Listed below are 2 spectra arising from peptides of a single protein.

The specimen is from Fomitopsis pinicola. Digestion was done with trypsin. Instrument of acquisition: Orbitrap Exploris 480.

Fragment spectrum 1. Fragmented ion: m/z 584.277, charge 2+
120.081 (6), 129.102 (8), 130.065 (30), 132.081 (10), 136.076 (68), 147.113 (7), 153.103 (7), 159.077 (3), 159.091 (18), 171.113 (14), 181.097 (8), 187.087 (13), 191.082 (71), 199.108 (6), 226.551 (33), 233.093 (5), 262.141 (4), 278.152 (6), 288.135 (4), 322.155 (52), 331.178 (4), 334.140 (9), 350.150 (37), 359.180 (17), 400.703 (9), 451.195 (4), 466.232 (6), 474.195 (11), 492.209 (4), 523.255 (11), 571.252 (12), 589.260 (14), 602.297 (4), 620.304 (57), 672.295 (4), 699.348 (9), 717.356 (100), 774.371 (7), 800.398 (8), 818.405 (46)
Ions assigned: imm F at 120.081; y1-H2O at 129.102; imm Y at 136.076; y1 at 147.113; imm W at 159.091; internal TP-CO at 171.113; internal TP-H2O at 181.097; internal TP at 199.108; y2 at 262.141; internal WT at 288.135; a2 at 322.155; b2 at 350.150; y7++ at 359.180; y8-H2O++ at 400.703; b3 at 451.195; y4 at 466.232; internal PGGFD at 474.195; y5 at 523.255; internal PPGGFD at 571.252; y6-H2O at 602.297; y6 at 620.304; y7-H2O at 699.348; y7 at 717.356; y8-H2O at 800.398; y8 at 818.405
Candidate sequences:
1) YWTPPGGFDK 0.99

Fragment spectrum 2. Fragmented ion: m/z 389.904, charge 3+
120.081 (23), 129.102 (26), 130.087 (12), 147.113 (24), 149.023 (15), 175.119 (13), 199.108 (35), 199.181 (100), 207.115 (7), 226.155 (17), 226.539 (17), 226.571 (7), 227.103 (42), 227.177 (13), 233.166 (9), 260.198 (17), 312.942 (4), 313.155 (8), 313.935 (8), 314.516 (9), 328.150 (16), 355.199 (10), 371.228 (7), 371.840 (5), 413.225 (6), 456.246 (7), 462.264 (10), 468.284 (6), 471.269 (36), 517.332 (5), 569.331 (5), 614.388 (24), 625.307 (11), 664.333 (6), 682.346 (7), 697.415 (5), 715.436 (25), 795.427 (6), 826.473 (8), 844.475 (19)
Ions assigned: y1-H2O at 129.102; y1-NH3 at 130.087; y1 at 147.113; internal TP at 199.108; a2 at 199.181; internal PK at 226.155; internal PE at 227.103; b2 at 227.177; y2 at 260.198; y8+++ at 314.516; internal PET at 328.150; internal PKE at 355.199; y3-H2O at 371.228; internal ETPK at 456.246; y8-H2O++ at 462.264; internal PKEL at 468.284; y8++ at 471.269; y4 at 517.332; y5 at 614.388; internal PETPKE at 682.346; y6 at 715.436; y7-H2O at 826.473; y7 at 844.475
Candidate sequences:
1) LIPETPKELK 0.99

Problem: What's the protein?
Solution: Uncharacterized protein (FOMPIDRAFT_1023367, S8EDJ6, Fomitopsis schrenkii).

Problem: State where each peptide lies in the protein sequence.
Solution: LIPETPKELK (27-36), YWTPPGGFDK (66-75).

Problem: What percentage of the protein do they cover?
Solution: The coverage comes to 20 of 186 residues, or 11%.